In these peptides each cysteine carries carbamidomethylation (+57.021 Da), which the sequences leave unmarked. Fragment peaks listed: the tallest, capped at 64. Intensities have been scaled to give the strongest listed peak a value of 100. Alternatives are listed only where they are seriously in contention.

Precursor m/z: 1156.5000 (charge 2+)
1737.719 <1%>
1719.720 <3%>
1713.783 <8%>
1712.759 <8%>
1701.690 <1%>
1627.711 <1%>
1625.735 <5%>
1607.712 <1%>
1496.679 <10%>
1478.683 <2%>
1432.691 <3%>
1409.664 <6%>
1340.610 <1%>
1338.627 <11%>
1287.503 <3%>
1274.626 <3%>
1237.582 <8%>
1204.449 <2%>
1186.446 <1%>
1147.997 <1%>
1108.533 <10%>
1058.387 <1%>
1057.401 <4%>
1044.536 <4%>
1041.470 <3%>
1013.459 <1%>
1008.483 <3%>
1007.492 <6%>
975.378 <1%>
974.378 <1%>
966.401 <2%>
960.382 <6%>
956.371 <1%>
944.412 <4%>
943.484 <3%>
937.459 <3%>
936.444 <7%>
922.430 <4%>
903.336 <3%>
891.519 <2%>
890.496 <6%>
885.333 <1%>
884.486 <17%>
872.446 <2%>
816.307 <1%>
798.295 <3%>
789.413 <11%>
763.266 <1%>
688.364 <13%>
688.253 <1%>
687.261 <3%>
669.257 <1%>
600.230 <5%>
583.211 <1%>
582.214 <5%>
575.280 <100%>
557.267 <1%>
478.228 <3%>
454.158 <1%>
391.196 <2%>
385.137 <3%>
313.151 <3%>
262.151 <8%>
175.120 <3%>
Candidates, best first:
1. DDGPSQSESATETAM[Oxidation]TLPSESR (near certain)
Modifications: oxidation on M15 | Formula: C90H146N26O43S | Monoisotopic mass: 2310.9758 Da | Cleavages seen: 18 of 21 | From protein: Leucine-rich repeat-containing protein 40 (LRRC40, Q9H9A6) | Protein positions: 371-392 | Organism: Homo sapiens | Neutral mass: 2310.985 Da
Fragment annotation: y1 at 175.120, y2 at 262.151, int PSQ at 313.151, b4 at 385.137, y3 at 391.196, b5-H2O at 454.158, y4 at 478.228, y5-H2O at 557.267, y5 at 575.280, b6-H2O at 582.214, b6 at 600.230, b7-H2O at 669.257, b7 at 687.261, y6 at 688.364, y7 at 789.413, b8-H2O at 798.295, b8 at 816.307, y8-CH4SO at 872.446, b9-H2O at 885.333, b9 at 903.336, y8 at 936.444, y9-CH4SO at 943.484, b10-H2O at 956.371, b10 at 974.378, b10 iso1 at 975.378, y9 at 1007.492, y20++ at 1041.470, y10-CH4SO at 1044.536, b11-H2O at 1057.401, b11-NH3 at 1058.387, y10 at 1108.533, precursor-NH3++ at 1147.997, b12-H2O at 1186.446, b12 at 1204.449, y11 at 1237.582, y12-CH4SO at 1274.626, b13-H2O at 1287.503, y12 at 1338.627, y13 at 1409.664, y14-CH4SO at 1432.691, y14-H2O at 1478.683, y14 at 1496.679, y15-H2O at 1607.712, y15 at 1625.735, y16 at 1712.759, b17-H2O at 1719.720, b17 at 1737.719

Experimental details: This sample is of Homo sapiens origin. The digesting enzyme was trypsin. These are HCD spectra.